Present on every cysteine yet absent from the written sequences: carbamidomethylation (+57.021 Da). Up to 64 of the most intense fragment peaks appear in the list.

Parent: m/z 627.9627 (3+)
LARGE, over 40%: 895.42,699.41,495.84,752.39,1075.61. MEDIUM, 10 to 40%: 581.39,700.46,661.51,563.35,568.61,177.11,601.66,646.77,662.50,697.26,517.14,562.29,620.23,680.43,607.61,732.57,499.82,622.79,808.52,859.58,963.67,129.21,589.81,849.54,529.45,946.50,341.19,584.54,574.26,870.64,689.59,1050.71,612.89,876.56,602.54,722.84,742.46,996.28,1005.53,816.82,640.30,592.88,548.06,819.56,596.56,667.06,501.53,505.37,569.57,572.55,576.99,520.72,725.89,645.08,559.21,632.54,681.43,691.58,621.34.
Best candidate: KGFFTVQQSCPTCHGK (0.99)
Modified residues: only the fixed ones; Elemental formula: C81H124N24O24S2; Mass error: +0.1 ppm; Matched intensity: 21%; Source protein: Chaperone protein DnaJ (dnaJ, O32465); Location: 175-190; Neutral mass: 1880.866 Da; Order taken from the database: K1-T5, S9-C10, P11-T12, H14-K16
Annotation: 341.19 -> y3 +HGK | 699.41 -> y6 +PTC | 946.50 -> y8 +SC | 581.39 -> b5 | 680.43 -> b6 +V | 808.52 -> b7 +Q | 691.58 -> b12++ | 129.21 -> y1-H2O | 563.35 -> b5-H2O | 859.58 -> b15-H2O++ or y7 | 700.46 -> y6 13C

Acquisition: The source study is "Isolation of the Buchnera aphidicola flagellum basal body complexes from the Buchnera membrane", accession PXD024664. Biological source: Buchnera aphidicola str. APS (Acyrthosiphon pisum). Buchnera cells isolated from pea aphids, lysed (lysozyme, EDTA, Triton, DNase), pH 10, 5000g spins, 30,000g pellet in TET buffer; SDS-PAGE bands excised; C18 nanoLC-MS/MS on Orbitrap Fusion, HCD; SEQUEST/Proteome Discoverer. Conditions of this sample: strain: APS (symbiont of Acyrthosiphon pisum); material: Buchnera cells isolated from pea aphids; host: Acyrthosiphon pisum line LSR1, 4th instar. The peptides result from digestion with trypsin. Mass spectrometer: Orbitrap Fusion. Low-resolution MS/MS; allow 0.5 m/z on fragment masses.